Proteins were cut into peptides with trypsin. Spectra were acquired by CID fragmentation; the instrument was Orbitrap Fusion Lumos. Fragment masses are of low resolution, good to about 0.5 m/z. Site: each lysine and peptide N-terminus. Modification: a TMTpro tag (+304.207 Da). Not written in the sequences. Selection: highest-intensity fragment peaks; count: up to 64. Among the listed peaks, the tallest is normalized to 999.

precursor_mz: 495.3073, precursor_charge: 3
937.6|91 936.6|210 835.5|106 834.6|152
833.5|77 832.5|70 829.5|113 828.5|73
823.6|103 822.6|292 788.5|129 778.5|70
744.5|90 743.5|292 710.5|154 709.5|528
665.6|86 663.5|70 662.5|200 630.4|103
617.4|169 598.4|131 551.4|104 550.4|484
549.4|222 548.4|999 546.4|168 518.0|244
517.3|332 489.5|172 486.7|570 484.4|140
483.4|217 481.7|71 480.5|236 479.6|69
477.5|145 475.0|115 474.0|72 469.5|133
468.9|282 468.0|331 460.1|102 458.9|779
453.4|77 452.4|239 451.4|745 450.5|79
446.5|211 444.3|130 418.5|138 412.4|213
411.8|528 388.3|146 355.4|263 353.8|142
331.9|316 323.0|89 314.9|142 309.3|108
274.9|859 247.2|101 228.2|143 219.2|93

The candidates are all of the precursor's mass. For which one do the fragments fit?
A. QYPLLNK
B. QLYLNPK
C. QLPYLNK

B. Matched b and y ions stand at 2 for A, 11 for B and 3 for C.

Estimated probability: 99%
Peak labels: y2²⁺ 274.9 | y3²⁺ 331.9 | y4²⁺ 388.3 | b4²⁺ 411.8 | y1 451.4 | y1 isotope 452.4 | parent-H2O³⁺ 489.5 | b6²⁺ 517.3 | b2 546.4 | y2 548.4 | y2 isotope 549.4 | y3 662.5 | y3 isotope 663.5 | b3 709.5 | b3 isotope 710.5 | b4 822.6 | b4 isotope 823.6 | b5 936.6 | b5 isotope 937.6